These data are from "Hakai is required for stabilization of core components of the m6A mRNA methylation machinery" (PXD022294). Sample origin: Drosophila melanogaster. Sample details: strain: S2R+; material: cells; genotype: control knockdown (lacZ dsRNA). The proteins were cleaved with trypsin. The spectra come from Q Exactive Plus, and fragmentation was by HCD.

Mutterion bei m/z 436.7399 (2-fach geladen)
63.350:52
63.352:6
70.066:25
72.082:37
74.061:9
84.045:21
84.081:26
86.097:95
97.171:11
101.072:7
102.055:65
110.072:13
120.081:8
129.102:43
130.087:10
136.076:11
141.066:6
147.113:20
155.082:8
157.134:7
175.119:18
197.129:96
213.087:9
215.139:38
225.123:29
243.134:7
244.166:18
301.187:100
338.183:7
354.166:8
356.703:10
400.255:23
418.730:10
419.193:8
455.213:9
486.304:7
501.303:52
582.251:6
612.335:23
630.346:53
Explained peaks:
y1 +K	147.113
y2 +P	244.166
y3 +G	301.187
y4 +V	400.255
y5 +T	501.303
y6 +E	630.346
b2 +EL	243.134
y1-H2O	129.102
y1-NH3	130.087
y6-H2O	612.335
b2-H2O	225.123
b3-H2O	354.166
b4-H2O	455.213
a1	102.055
a2	215.139
int GP	155.082
P immonium	70.066
V immonium	72.082
T immonium	74.061
E-H2O immonium	84.045
K-NH3 immonium	84.081
L/I immonium	86.097
Interpretation: ELETVGPK (prob. 0.99)
Mods: none; Elemental formula: C38H65N9O14; Intensity explained: 71%; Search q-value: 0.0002; Source protein: RE24907p (Saf-B, Q8IGV1); Taxon: Drosophila melanogaster; Stretches of unproven order: E1-L2